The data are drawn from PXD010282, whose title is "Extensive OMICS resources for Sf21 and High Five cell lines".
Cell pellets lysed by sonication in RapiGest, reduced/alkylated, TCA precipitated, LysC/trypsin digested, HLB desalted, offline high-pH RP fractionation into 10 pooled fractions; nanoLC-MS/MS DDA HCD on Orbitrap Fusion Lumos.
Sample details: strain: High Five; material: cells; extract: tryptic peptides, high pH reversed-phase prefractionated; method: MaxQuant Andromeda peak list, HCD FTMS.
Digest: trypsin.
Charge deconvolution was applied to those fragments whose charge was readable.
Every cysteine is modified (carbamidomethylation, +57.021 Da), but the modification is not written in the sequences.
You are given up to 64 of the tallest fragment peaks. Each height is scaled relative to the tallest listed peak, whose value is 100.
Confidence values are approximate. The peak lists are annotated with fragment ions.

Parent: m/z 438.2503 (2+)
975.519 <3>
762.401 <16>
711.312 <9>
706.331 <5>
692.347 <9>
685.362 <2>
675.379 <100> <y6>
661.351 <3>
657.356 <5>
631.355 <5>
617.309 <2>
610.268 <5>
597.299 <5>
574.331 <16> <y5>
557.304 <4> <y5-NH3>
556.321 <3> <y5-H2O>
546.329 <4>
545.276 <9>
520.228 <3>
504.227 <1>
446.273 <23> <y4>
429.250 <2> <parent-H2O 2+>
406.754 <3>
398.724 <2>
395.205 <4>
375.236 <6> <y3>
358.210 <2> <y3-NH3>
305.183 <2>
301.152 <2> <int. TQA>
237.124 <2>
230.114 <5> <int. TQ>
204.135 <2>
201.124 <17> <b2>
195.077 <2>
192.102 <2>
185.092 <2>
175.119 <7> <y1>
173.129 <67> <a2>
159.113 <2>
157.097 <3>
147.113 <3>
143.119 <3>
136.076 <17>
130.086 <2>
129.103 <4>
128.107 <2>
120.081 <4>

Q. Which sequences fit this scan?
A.
1) TVTQASLR	99%

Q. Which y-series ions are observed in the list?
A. y1, y3, y4, y5 and y6.

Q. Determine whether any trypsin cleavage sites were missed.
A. No missed sites.

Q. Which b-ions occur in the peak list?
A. b2.

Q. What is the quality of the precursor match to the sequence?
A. The theoretical m/z is 438.2509, which gives an error of -1.3 ppm.